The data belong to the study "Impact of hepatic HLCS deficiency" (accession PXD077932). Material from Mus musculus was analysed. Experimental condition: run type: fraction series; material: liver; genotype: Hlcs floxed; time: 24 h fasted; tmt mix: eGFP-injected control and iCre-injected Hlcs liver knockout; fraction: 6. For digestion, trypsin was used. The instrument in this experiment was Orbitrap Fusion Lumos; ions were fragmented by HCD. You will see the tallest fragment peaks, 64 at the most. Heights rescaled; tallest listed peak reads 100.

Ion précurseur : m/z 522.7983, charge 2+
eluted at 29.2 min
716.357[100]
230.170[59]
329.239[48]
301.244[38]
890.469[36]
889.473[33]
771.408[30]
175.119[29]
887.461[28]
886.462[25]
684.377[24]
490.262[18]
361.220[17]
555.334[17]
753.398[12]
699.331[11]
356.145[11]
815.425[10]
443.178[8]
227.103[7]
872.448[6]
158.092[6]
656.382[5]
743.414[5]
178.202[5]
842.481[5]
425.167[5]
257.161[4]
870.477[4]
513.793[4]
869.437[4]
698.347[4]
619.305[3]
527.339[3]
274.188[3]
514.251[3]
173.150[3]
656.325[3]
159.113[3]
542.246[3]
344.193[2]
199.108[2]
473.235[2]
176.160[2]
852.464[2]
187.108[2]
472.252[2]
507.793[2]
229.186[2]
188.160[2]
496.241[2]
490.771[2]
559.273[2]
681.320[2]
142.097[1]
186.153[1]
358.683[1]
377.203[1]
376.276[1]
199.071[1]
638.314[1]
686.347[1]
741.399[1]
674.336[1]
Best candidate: (+229.16)-VPEESVR (confidence 99%)
Molecular formula: C42[13C]4H78N11[15N]O15
Calculated monoisotopic mass: 1043.5814 Da
Cleavages seen: 6 of 6
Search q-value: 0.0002
Protein: Protein deacetylase HDAC6 (Hdac6, Q9Z2V5)
Residues: 873-879
Peak labels:
716.357[100] <y6>
230.170[59] <cleaved tag>
329.239[48] <b1>
301.244[38] <a1>
890.469[36] <?>
889.473[33] <?>
771.408[30] <b5>
175.119[29] <y1>
887.461[28] <?>
886.462[25] <?>
684.377[24] <b4>
490.262[18] <y4>
361.220[17] <y3>
555.334[17] <b3>
753.398[12] <b5-H2O>
699.331[11] <y6-NH3>
356.145[11] <PEE internal>
815.425[10] <?>
443.178[8] <PEES internal>
227.103[7] <PE internal>
872.448[6] <?>
158.092[6] <y1-NH3>
656.382[5] <a4>
743.414[5] <a5>
178.202[5] <?>
842.481[5] <a6>
425.167[5] <?>
257.161[4] <y2-NH3>
870.477[4] <b6>
513.793[4] <prec-H2O²⁺>
869.437[4] <?>
698.347[4] <y6-H2O>
619.305[3] <y5>
527.339[3] <a3>
274.188[3] <y2>
514.251[3] <?>
173.150[3] <?>
656.325[3] <?>
159.113[3] <SV-CO internal>
542.246[3] <PEESV internal>
344.193[2] <y3-NH3>
199.108[2] <PE-CO internal>
473.235[2] <y4-NH3>
176.160[2] <?>
852.464[2] <b6-H2O>
187.108[2] <SV internal>
472.252[2] <y4-H2O>
507.793[2] <?>
229.186[2] <?>
188.160[2] <?>
496.241[2] <?>
490.771[2] <?>
559.273[2] <?>
681.320[2] <?>
142.097[1] <?>
186.153[1] <?>
358.683[1] <y6²⁺>
377.203[1] <?>
376.276[1] <?>
199.071[1] <?>
638.314[1] <?>
686.347[1] <?>
741.399[1] <?>
674.336[1] <?>